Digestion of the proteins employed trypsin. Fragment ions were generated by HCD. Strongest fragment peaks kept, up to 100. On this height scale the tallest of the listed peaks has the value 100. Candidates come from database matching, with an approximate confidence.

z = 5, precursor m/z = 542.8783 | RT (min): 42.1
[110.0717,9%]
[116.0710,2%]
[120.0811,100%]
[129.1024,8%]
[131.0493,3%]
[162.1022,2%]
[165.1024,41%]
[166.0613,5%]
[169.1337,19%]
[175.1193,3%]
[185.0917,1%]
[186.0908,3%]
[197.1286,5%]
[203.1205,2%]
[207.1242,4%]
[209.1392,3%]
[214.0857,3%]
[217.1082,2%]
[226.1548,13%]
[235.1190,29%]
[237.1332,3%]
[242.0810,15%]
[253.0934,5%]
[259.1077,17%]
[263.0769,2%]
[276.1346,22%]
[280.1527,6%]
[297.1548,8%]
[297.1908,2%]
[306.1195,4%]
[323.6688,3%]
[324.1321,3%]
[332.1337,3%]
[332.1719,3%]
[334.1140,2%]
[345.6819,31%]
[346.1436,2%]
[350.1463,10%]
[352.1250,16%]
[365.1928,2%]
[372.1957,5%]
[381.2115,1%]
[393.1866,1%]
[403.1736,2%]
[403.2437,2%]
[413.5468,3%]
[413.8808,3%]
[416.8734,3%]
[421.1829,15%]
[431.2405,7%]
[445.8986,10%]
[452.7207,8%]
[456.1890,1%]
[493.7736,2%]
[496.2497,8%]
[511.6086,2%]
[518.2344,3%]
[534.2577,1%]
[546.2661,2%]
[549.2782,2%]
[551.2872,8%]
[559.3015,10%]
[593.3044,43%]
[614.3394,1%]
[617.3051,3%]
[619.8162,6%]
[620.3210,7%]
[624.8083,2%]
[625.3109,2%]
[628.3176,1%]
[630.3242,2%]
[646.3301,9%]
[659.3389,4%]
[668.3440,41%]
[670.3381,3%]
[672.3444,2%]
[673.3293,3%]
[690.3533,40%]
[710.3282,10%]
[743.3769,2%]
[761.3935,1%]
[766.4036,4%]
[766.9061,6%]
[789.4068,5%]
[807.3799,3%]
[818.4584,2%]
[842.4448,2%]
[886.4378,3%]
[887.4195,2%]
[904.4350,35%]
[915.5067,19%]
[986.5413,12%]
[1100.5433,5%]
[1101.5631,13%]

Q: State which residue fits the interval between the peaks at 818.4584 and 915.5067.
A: Subtraction gives 97.0483, which matches the residue mass of proline (P) (97.0528).

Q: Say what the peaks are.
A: 120.0811 -> imm(F); 593.3044 -> y5+; 668.3440 -> y12++; 690.3533 -> y6+; 345.6819 -> y6++; 235.1190 -> int. PH; 276.1346 -> b2+; 169.1337 -> int. PV-CO; 915.5067 -> y8+; 259.1077 -> b2-NH3+; 421.1829 -> int. PHDA; 1101.5631 -> y10+; 226.1548 -> int. PK; 986.5413 -> y9+; 350.1463 -> int. PHD; 559.3015 -> int. PPHVQ; 445.8986 -> y12+++; 110.0717 -> imm(H); 646.3301 -> int. PHDAPK; 297.1548 -> y5++; 496.2497 -> y4+; 551.2872 -> y10++; 620.3210 -> y11++ M+1; 431.2405 -> int. PPHV; 619.8162 -> y11++; 766.9061 -> y14++ M+1; 253.0934 -> int. HD; 197.1286 -> int. PV; 207.1242 -> int. PH-CO; 659.3389 -> y12-H2O++; 766.4036 -> y14++; 413.8808 -> y11+++ M+1; 324.1321 -> int. HDA; 175.1193 -> y1+; 673.3293 -> y6-NH3+; 332.1719 -> int. PPH; 209.1392 -> int. HV-CO; 413.5468 -> y11+++; 518.2344 -> int. PHDAP; 237.1332 -> int. HV; 617.3051 -> int. PVPHDA; 493.7736 -> y9++; 672.3444 -> y6-H2O+; 365.1928 -> int. HVQ; 546.2661 -> int. PVPHD; 346.1436 -> int. MVD; 297.1908 -> int. APK; 818.4584 -> y7+

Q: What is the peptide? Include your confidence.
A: FQPPHVQMVDPVPHDAPKPPGYTR
Confidence in the match: near certain, 99%

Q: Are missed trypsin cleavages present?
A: No, none.

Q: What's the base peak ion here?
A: m/z 120.0811, ion imm(F), the immonium ion of phenylalanine.

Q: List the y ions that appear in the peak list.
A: y1, y4, y5, y6, y7, y8, y9, y10, y11, y12 and y14.